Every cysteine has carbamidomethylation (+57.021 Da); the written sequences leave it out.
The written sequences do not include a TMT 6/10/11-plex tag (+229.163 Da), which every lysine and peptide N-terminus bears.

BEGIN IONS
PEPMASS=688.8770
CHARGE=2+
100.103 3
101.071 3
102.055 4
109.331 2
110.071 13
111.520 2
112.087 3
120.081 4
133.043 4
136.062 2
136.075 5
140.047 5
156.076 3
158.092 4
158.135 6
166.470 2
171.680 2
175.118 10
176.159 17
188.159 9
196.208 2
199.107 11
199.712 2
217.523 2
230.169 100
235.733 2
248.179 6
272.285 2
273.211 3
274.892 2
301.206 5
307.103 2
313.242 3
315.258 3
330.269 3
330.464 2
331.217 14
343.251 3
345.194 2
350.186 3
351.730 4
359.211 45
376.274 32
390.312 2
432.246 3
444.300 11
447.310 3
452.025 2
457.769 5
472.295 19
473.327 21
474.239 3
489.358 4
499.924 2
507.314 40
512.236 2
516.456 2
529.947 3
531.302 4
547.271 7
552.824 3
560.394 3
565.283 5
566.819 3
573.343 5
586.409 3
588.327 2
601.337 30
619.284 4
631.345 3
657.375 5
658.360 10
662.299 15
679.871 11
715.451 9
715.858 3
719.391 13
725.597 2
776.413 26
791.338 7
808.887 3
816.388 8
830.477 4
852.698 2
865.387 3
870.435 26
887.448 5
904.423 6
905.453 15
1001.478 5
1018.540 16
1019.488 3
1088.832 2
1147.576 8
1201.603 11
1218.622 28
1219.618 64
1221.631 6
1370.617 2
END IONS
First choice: EIEGPDMK, 99%
Elemental formula: C54[13C]8H103N11[15N]2O19S | Calculated monoisotopic mass: 1375.7423 Da | Precursor error: -2.1 ppm | Share of listed intensity explained: 49% | Backbone bonds with an ion: 6 of 7 | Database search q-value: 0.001 | From protein: ATPase AAA-type core domain-containing protein (NEMVEDRAFT_v1g162416, A7RT85) | Location: 257-264 | Taxon: Nematostella vectensis | Observed mass: 1375.739 Da
Matched peaks:
102.055: imm(E)
230.169: intact tag
331.217: a1
359.211: b1
376.274: y1
444.300: a2
472.295: b2
507.314: y2
573.343: a3
601.337: b3
658.360: b4
679.871: precursor-H2O²⁺
719.391: y4
776.413: y5
870.435: b6
887.448: y6-H2O
905.453: y6
1001.478: b7
1018.540: y7

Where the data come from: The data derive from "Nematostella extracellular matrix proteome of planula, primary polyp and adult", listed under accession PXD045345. The biological source of the sample is Nematostella vectensis. Enzymatic digestion was performed using trypsin. The spectra were recorded on Q Exactive.